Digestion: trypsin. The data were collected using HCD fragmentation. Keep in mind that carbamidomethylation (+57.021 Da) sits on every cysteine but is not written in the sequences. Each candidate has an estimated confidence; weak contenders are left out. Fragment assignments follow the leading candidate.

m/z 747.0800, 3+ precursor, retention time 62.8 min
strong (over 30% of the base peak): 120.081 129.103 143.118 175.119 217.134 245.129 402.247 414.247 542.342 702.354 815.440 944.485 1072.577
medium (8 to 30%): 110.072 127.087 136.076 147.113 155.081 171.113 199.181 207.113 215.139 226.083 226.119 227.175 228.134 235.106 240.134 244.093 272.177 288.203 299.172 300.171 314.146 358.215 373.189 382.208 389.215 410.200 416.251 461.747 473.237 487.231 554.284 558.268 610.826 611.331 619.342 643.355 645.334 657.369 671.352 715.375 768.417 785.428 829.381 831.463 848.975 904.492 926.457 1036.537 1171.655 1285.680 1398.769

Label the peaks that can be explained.
702.354 = y7; 944.485 = y9; 815.440 = y8; 402.247 = y3; 120.081 = immonium F; 1072.577 = y10; 175.119 = y1; 143.118 = a2; 373.189 = internal PFQ; 645.334 = y6; 558.268 = internal PFQNA; 904.492 = y17-NH3²⁺; 228.134 = internal LGG; 299.172 = internal NAI; 1398.769 = y13; 671.352 = internal PFQNAI; 288.203 = y2; 1285.680 = y12; 1171.655 = y11; 314.146 = internal QNA; 244.093 = internal GAD; 171.113 = b2; 643.355 = y12²⁺; 487.231 = internal PFQN; 848.975 = y16²⁺

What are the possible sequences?
AVPFQNAILNVKELGGADNIR [very strong]